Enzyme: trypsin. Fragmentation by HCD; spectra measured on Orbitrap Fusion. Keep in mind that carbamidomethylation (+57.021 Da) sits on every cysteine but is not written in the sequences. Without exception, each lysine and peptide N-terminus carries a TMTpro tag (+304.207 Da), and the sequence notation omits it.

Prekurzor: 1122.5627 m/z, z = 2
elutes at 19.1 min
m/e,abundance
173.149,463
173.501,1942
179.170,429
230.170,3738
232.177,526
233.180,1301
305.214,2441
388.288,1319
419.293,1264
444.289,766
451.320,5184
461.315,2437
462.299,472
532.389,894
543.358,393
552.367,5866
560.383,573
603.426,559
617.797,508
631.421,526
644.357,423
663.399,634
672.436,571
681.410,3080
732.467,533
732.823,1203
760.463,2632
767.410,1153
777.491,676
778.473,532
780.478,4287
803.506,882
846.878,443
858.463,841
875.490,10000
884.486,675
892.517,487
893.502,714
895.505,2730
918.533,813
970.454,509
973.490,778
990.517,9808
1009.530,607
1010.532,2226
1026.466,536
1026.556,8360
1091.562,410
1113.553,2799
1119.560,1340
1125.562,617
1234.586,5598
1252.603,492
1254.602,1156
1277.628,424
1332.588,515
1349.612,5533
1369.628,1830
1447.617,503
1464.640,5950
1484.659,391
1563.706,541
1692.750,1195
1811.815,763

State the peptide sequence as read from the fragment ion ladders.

In neutral form, the 2+ precursor at m/z 1122.5627 has a mass of 2243.111 Da.

Reading from the C-terminal end, the y series starts at water plus a proton (19.018):
y1 451.320: +432.302 = K(+304.21)
y2 552.367: +101.047 = T
y3 681.410: +129.043 = E
y4 780.478: +99.068 = V
y5 895.505: +115.027 = D
y6 1010.532: +115.027 = D
y7 1125.562: +115.030 = D
y8 1254.602: +129.040 = E
y9 1369.628: +115.026 = D
y10 1484.659: +115.031 = D
MH+ - last y ion: 759.46 = residues not identified by this step

b series from the N-terminal end, starting value H+ (1.007):
b1 461.315: +460.308 = R with the terminal +304.21
b2 560.383: +99.068 = V
b3 631.421: +71.038 = A
b4 760.463: +129.042 = E
b5 875.490: +115.027 = D
b6 990.517: +115.027 = D
b7 1119.560: +129.043 = E
b8 1234.586: +115.026 = D
b9 1349.612: +115.026 = D
b10 1464.640: +115.028 = D
b11 1563.706: +99.066 = V
b12 1692.750: +129.044 = E
The whole peptide (MH+ - H2O) lies 533.36 above the last b ion, matching a gap that could be K(+304.21) + T

Match = RVAEDDEDDDVETK, mass (calc.) = 2243.105 Da.

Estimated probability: 0.99
Matched peaks:
ion	m/z
cleaved tag	305.214
y1	451.320
b1	461.315
a2	532.389
b2-NH3	543.358
y2	552.367
b2	560.383
a3	603.426
b8++	617.797
b3	631.421
y3-H2O	663.399
y3	681.410
a4	732.467
b10++	732.823
b4	760.463
y4	780.478
b12++	846.878
b5-NH3	858.463
b5	875.490
y5	895.505
b6-NH3	973.490
b6	990.517
y6	1010.532
a7	1091.562
prec-H2O++	1113.553
b7	1119.560
y7	1125.562
b8	1234.586
y8	1254.602
b9-NH3	1332.588
b9	1349.612
y9	1369.628
b10-NH3	1447.617
b10	1464.640
y10	1484.659
b11	1563.706
b12	1692.750